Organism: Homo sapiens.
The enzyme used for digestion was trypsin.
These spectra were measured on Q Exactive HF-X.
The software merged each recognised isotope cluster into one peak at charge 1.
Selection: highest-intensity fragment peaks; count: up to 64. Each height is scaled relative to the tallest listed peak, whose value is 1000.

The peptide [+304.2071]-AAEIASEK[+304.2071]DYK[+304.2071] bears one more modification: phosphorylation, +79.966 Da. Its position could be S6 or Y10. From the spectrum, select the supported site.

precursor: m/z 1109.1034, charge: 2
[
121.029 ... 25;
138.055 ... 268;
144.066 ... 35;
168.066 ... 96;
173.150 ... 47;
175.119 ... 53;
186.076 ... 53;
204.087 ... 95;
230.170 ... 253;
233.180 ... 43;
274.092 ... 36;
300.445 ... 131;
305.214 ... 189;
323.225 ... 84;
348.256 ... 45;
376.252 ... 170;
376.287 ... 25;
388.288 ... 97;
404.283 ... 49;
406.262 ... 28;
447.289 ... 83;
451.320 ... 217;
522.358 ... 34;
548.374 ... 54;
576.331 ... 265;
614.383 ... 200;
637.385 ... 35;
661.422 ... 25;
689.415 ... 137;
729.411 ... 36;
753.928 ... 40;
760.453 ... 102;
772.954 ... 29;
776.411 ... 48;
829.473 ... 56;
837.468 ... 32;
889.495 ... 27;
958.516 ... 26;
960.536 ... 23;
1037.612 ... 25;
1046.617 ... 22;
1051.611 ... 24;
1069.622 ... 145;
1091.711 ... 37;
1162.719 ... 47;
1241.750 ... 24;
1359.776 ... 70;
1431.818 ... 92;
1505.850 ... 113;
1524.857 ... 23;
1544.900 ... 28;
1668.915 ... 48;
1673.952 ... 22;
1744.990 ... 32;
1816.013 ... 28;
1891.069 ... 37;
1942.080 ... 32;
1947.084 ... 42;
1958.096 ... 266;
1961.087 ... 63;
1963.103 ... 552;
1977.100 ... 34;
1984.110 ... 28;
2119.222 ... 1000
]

When tested against y2 at 614.383 and y3 at 729.411, the placement at S6 holds and the placement at Y10 does not. S6 is the site: [+304.2071]-AAEIAS[+79.9663]EK[+304.2071]DYK[+304.2071].

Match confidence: 99%
Explained peaks: cleaved tag 305.214, a1 348.256, b1 376.252, b2 447.289, y1 451.320, b3 576.331, y2 614.383, a4 661.422, b4 689.415, y3 729.411, b5 760.453, b6-H3PO4 829.473, b7-H3PO4 958.516, y6-H3PO4 1359.776, b9-H3PO4 1505.850, b10-H3PO4 1668.915